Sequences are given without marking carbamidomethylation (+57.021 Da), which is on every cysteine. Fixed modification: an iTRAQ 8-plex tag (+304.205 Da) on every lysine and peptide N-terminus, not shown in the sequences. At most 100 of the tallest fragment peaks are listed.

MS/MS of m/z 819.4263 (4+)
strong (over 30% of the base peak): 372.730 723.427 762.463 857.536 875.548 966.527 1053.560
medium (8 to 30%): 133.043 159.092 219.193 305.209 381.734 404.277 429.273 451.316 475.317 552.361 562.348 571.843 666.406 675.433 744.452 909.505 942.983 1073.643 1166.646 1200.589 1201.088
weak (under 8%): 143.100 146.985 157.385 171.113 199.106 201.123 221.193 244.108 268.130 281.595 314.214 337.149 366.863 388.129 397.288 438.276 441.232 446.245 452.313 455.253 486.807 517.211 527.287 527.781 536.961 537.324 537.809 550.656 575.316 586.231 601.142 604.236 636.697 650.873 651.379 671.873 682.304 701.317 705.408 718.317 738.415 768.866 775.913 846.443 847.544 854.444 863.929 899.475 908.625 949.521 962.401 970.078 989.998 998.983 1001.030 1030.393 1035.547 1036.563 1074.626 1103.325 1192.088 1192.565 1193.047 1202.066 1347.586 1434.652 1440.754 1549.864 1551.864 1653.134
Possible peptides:
1) VASISLPTSCASAGTQCLISGWGNTK, probability 99%
Elemental formula: C126[13C]14H232N38[15N]2O45S2
Share of listed intensity explained: 67%
Species: Bos taurus
Peak identities: imm. C(cam) = 133.04, imm. W = 159.09, internal-PT-CO = 171.11, internal-PT = 199.11, internal-SI = 201.12, internal-GW = 244.11, whole tag = 305.21, b1 = 404.28, y1 = 451.32, y5 2+ = 455.25, b2 = 475.32, y7 2+ = 527.29, y2 = 552.36, b3 = 562.35, y8-NH3 2+ = 575.32, internal-PTSCAS = 604.24, y3 = 666.41, b4 = 675.43, y4 = 723.43, b5-H2O = 744.45, b5 = 762.46, y13-H2O 2+ = 854.44, b6-H2O = 857.54, b6 = 875.55, y5 = 909.51, y6 = 966.53, y7-H2O = 1035.55, y7 = 1053.56, b8 = 1073.64, y8 = 1166.65, y20 2+ = 1200.59, y20 2+ 13C = 1201.09

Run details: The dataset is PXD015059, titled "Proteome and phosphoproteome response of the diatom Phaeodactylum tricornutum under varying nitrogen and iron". Species: Phaeodactylum tricornutum. Sample conditions: material: cells. Proteins were proteolysed with trypsin. Tandem mass spectra were obtained on LTQ Orbitrap Velos.